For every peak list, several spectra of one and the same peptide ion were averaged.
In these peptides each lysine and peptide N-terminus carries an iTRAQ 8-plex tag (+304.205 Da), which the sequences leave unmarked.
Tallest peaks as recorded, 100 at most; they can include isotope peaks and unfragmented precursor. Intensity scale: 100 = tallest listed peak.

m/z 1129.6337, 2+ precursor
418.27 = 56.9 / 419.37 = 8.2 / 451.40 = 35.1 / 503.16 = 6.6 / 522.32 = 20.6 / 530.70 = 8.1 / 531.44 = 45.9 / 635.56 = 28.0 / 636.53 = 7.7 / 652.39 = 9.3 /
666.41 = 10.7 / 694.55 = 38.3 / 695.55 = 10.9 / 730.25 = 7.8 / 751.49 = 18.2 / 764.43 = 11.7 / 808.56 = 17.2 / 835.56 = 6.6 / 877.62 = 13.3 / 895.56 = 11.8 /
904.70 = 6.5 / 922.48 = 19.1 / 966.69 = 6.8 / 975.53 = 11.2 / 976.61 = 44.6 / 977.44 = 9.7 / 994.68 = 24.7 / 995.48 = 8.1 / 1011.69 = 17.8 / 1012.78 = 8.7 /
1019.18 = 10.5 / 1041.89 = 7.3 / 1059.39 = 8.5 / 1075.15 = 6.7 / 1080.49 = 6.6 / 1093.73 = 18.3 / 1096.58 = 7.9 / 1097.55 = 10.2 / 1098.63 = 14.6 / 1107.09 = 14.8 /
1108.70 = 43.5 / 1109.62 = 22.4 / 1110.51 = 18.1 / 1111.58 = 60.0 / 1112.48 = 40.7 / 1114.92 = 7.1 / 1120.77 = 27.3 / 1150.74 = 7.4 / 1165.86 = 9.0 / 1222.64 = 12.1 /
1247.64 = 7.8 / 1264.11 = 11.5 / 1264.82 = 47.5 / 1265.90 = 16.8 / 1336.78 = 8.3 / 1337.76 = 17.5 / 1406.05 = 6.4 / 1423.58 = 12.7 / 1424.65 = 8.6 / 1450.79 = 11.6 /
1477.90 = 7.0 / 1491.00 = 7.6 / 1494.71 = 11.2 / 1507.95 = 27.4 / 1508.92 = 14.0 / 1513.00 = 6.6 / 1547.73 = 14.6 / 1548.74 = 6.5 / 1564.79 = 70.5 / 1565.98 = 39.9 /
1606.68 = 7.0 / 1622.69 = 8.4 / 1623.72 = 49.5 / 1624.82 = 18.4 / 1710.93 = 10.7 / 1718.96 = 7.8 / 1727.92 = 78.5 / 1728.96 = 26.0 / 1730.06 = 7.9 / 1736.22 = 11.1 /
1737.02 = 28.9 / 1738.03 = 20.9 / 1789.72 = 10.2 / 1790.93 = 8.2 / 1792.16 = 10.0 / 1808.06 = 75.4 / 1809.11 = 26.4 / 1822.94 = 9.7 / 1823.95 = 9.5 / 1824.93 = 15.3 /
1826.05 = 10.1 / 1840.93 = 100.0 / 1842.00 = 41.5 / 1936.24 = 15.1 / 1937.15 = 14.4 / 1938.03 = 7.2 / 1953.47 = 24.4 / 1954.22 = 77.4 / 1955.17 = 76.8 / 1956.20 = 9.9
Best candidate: IIYGGSVNGGNSAELAK (confident)
Mods: only the fixed ones; Explained intensity: 62%; Backbone bonds with an ion: 16 of 16; Protein: Triosephosphate isomerase, chloroplastic (TIM, Q9SKP6); Location: 266-282; Residues the ladder does not order: none
Assignments: 418.27 (b1), 419.37 (b1+i), 451.40 (y1), 522.32 (y2), 531.44 (b2), 635.56 (y3), 636.53 (y3+i), 694.55 (b3), 695.55 (b3+i), 751.49 (b4), 764.43 (y4), 808.56 (b5), 835.56 (y5), 877.62 (b6-H2O), 895.56 (b6), 904.70 (y6-H2O), 922.48 (y6), 966.69 (a7), 976.61 (b7-H2O), 977.44 (b7-H2O+i), 994.68 (b7), 1093.73 (y8), 1108.70 (b8), 1109.62 (b8+i), 1120.77 (p-H2O(2+)), 1150.74 (y9), 1165.86 (b9), 1222.64 (b10), 1247.64 (y10-NH3), 1264.82 (y10), 1265.90 (y10+i), 1336.78 (b11), 1450.79 (y12), 1477.90 (b13-NH3), 1491.00 (y13-NH3), 1494.71 (b13), 1507.95 (y13), 1508.92 (y13+i), 1564.79 (y14), 1565.98 (y14+i), 1710.93 (y15-NH3), 1718.96 (b15-H2O), 1727.92 (y15), 1728.96 (y15+i), 1737.02 (b15), 1738.03 (b15+i), 1808.06 (b16), 1809.11 (b16+i), 1840.93 (y16), 1842.00 (y16+i)

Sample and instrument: In terms of species, the sample is from Arabidopsis thaliana. Peptides were fragmented with CID. Fragment m/z values are accurate only to about 0.5.